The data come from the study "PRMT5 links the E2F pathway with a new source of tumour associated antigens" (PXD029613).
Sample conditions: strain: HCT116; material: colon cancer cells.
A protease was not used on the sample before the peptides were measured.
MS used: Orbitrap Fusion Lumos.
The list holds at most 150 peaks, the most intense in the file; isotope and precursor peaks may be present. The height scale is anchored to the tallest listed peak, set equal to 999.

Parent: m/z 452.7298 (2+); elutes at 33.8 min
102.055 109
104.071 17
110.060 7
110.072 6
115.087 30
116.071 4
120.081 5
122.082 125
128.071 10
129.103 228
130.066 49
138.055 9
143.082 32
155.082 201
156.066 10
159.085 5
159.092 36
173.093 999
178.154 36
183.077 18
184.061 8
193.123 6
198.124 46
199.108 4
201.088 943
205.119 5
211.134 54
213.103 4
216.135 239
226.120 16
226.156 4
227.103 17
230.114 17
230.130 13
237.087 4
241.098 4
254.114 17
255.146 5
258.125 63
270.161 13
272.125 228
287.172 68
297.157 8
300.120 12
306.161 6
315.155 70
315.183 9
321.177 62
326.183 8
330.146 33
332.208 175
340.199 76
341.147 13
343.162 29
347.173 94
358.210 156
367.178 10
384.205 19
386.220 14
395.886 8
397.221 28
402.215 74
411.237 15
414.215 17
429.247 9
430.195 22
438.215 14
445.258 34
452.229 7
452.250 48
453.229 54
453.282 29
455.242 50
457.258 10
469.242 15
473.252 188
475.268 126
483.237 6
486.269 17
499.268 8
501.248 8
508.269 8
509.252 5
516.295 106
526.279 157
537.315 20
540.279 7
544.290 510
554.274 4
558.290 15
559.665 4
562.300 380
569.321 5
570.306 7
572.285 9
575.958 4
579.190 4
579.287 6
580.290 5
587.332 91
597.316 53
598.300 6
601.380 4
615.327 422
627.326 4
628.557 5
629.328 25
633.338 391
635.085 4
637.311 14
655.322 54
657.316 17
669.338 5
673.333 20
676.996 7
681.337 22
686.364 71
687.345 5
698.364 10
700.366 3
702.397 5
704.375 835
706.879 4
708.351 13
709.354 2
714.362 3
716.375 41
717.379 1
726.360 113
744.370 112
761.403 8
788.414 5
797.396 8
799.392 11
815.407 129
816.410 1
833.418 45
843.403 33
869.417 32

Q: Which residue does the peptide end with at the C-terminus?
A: Alanine (A).

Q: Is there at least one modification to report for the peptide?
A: None.

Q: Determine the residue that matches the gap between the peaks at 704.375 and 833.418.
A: The distance between the peaks is 129.043, which fits the residue mass of glutamate (E), 129.043.

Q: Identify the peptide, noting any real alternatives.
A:
1. AEAASKWAA (0.99)

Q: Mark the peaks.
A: Imm-E (102.055) | y2-H2O (143.082) | Imm-W (159.092) | a2 (173.093) | b2-H2O (183.077) | int. SK-H2O (198.124) | b2 (201.088) | int. SK (216.135) | int. AAS (230.114) | int. WA-CO (230.130) | b3-H2O (254.114) | int. WA (258.125) | b3 (272.125) | int. ASK (287.172) | int. KW (315.183) | b4 (343.162) | y3 (347.173) | int. AASK (358.210) | int. SKW-H2O (384.205) | int. KWA (386.220) | int. SKW (402.215) | b5 (430.195) | y4-H2O (457.258) | int. ASKW (473.252) | y4 (475.268) | b6-H2O (540.279) | y5-H2O (544.290) | b6 (558.290) | y5 (562.300) | y6-H2O (615.327) | y6 (633.338) | y7-H2O (686.364) | y7-NH3 (687.345) | y7 (704.375) | a7 (716.375) | a7 iso1 (717.379) | b7-H2O (726.360) | b7 (744.370) | b8-H2O (797.396) | b8 (815.407) | b8 iso1 (816.410) | y8 (833.418)

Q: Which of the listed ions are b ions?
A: b2, b3, b4, b5, b6, b7 and b8.

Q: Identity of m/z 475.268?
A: The peak at m/z 475.268 belongs to y4, i.e. the last 4 residues (KWAA), charge 1+.

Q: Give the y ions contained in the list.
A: y3, y4, y5, y6, y7 and y8.